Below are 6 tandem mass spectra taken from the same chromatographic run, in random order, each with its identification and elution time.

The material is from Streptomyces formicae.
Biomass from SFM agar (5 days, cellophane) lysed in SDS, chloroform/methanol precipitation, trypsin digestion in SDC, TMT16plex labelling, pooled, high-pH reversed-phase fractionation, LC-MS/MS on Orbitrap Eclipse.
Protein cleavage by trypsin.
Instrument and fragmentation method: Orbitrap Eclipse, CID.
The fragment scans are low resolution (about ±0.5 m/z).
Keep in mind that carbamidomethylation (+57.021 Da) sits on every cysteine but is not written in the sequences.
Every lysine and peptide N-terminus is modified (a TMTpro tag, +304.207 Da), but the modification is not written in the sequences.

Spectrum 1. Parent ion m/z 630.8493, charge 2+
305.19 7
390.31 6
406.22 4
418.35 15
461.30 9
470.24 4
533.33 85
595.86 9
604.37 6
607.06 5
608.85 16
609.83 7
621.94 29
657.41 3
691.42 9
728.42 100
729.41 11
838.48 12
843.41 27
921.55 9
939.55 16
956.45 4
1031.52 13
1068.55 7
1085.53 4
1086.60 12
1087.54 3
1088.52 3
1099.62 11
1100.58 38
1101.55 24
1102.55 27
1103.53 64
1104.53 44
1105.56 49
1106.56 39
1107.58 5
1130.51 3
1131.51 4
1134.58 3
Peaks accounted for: 657.41 y5; 728.42 y6; 843.41 y7; 418.35 b1; 533.33 b2; 604.37 b3; 691.42 b4; 838.48 b5; 939.55 b6; 1086.60 b7; 305.19 y2-NH3; 406.22 y3-NH3; 921.55 b6-H2O; 1068.55 b7-H2O; 390.31 a1; 621.94 parent-H2O²⁺; 729.41 y6 isotope; 1087.54 b7 isotope
Top candidate: IDASFTFR (99%)
RT: 75.6 min

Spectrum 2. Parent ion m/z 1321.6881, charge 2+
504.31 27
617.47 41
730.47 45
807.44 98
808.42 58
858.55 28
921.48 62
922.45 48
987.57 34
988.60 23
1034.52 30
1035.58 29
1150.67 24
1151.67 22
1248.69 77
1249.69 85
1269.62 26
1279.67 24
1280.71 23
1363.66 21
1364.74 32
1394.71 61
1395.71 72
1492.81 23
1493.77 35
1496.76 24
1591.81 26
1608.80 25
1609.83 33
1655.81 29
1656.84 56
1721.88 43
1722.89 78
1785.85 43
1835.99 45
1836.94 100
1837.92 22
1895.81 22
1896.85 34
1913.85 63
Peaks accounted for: 807.44 y7; 921.48 y8; 1034.52 y9; 1248.69 y11; 1363.66 y12; 1492.81 y13; 1655.81 y14; 504.31 b2; 617.47 b3; 730.47 b4; 858.55 b5; 987.57 b6; 1150.67 b7; 1279.67 b8; 1394.71 b9; 1608.80 b11; 1721.88 b12; 1835.99 b13; 1895.81 y16-NH3; 1591.81 b11-NH3; 808.42 y7 isotope; 988.60 b6 isotope; 1151.67 b7 isotope; 1280.71 b8 isotope
Top candidate: AQLIQEYEDTLLNPYTAAER (99%)
RT: 98.6 min

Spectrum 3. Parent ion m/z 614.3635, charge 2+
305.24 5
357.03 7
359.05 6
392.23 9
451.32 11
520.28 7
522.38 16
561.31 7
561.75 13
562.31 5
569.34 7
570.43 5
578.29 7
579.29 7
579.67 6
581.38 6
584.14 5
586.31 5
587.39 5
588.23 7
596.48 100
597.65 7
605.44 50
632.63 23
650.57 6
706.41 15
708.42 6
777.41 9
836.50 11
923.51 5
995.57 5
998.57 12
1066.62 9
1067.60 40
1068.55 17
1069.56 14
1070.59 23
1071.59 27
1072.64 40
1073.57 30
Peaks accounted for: 451.32 y1; 522.38 y2; 708.42 y4; 836.50 y6; 392.23 b1; 520.28 b3; 706.41 b5; 777.41 b6; 605.44 parent-H2O²⁺
Top candidate: SGAGEAK (95%)
RT: 36.0 min

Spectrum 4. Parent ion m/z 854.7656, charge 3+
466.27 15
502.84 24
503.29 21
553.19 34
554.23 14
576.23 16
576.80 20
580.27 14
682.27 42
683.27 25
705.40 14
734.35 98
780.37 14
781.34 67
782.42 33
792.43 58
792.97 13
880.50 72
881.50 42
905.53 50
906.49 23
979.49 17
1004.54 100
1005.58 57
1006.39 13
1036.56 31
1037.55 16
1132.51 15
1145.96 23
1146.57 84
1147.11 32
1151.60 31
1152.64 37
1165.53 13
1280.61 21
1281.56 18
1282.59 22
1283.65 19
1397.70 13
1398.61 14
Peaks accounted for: 466.27 y4; 553.19 y5; 682.27 y6; 781.34 y7; 880.50 y8; 979.49 y9; 1036.56 y10; 1165.53 y11; 1280.61 y12; 705.40 b4; 905.53 b6; 1004.54 b7; 502.84 b7²⁺; 1151.60 b8; 1282.59 b9; 1397.70 b10; 1145.96 b19²⁺; 792.43 b5 or b12²⁺; 554.23 y5 isotope; 683.27 y6 isotope; 782.42 y7 isotope; 881.50 y8 isotope; 906.49 b6 isotope; 1037.55 y10 isotope; 1281.56 y12 isotope; 1283.65 b9 isotope; 1398.61 b10 isotope
Top candidate: EVGDSLVFMDEGVVVESGHPR (99%)
RT: 81.0 min

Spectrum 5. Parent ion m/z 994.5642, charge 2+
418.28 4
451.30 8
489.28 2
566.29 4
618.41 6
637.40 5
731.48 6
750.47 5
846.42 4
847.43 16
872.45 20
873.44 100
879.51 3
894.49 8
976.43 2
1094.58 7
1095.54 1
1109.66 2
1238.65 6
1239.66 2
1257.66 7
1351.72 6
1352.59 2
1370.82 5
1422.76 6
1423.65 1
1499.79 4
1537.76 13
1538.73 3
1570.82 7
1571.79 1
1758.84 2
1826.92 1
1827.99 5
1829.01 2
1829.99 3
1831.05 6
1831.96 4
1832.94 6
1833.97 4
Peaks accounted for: 451.30 y1; 566.29 y2; 637.40 y3; 750.47 y4; 879.51 y5; 1094.58 y7; 1257.66 y8; 1370.82 y9; 1499.79 y10; 1570.82 y11; 418.28 b1; 489.28 b2; 618.41 b3; 731.48 b4; 894.49 b5; 1109.66 b7; 1238.65 b8; 1351.72 b9; 1422.76 b10; 1537.76 b11; 1095.54 y7 isotope; 1423.65 b10 isotope; 1538.73 b11 isotope; 1571.79 y11 isotope
Top candidate: LAELYSQELADK (99%)
RT: 83.1 min

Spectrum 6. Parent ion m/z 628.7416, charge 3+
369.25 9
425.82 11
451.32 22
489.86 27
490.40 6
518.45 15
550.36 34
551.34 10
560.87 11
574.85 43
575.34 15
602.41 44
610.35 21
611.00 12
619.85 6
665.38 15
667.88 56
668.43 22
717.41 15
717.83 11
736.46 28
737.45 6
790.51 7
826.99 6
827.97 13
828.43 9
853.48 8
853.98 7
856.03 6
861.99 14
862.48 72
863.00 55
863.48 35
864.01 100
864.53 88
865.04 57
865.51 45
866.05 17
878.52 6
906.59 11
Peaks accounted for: 451.32 y1; 550.36 y2; 665.38 y3; 736.46 y4; 906.59 y6; 489.86 b3²⁺; 575.34 b5²⁺; 610.35 b6²⁺; 667.88 b7²⁺; 717.41 b8²⁺; 551.34 y2 isotope
Top candidate: KLQGIADVK (99%)
RT: 64.9 min